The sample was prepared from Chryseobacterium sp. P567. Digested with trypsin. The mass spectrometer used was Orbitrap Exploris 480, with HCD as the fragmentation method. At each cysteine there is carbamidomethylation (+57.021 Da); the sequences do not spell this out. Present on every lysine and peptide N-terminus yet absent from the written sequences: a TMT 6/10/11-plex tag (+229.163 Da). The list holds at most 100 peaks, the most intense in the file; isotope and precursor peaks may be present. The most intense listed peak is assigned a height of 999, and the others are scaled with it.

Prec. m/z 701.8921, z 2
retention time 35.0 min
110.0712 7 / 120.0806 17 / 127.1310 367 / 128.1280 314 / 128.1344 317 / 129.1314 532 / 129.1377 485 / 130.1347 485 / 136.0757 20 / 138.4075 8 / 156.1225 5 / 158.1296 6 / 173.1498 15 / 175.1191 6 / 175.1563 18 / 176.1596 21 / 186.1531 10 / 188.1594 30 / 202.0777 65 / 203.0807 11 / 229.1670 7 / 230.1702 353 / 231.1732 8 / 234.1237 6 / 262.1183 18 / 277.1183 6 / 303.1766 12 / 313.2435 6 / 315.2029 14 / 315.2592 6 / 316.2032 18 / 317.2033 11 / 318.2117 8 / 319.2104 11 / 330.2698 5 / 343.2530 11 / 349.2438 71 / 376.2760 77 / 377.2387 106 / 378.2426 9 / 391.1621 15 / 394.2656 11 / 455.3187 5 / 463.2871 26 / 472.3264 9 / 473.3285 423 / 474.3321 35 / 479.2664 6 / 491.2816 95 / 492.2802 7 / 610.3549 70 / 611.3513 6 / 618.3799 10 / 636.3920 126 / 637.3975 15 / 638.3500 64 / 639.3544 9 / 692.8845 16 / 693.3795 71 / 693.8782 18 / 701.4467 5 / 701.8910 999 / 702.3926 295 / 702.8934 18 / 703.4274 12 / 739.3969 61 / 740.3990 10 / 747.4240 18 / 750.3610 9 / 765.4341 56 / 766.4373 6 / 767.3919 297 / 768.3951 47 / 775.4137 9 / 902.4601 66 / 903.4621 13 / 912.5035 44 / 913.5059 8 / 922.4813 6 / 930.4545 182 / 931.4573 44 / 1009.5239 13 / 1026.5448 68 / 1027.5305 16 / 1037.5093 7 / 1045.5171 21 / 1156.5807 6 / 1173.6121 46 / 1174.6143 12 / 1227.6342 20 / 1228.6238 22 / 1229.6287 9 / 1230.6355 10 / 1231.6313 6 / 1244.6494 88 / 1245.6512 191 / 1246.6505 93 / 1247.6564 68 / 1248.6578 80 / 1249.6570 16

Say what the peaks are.
376.2760 is y(1), 473.3285 is y(2), 636.3920 is y(3), 765.4341 is y(4), 912.5035 is y(5), 1026.5448 is y(6), 377.2387 is b(1), 491.2816 is b(2), 638.3500 is b(3), 767.3919 is b(4), 930.4545 is b(5), 455.3187 is y(2)-H2O, 618.3799 is y(3)-H2O, 747.4240 is y(4)-H2O, 1009.5239 is y(6)-NH3, 750.3610 is b(4)-NH3, 349.2438 is a(1), 463.2871 is a(2), 610.3549 is a(3), 739.3969 is a(4), 902.4601 is a(5), 692.8845 is p-H2O++, 693.3795 is p-NH3++, 701.8910 is p++, 234.1237 is internal-NF-CO, 262.1183 is internal-NF, 277.1183 is internal-FE, 391.1621 is internal-NFE, 120.0806 is imm. F, 136.0757 is imm. Y, 230.1702 is intact tag, 127.1310 is reporter ion, 128.1280 is reporter ion, 128.1344 is reporter ion, 129.1314 is reporter ion, 129.1377 is reporter ion, 130.1347 is reporter ion, 231.1732 is intact tag M+1, 378.2426 is b(1) M+1, 474.3321 is y(2) M+1, 492.2802 is b(2) M+1, 637.3975 is y(3) M+1, 639.3544 is b(3) M+1, 693.8782 is p-NH3++ M+1, 702.3926 is p++ M+1, 702.8934 is p++ M+2, 740.3990 is a(4) M+1, 766.4373 is y(4) M+1, 768.3951 is b(4) M+1, 903.4621 is a(5) M+1, 913.5059 is y(5) M+1, 931.4573 is b(5) M+1

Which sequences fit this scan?
FNFEYPK
Certainty: 0.99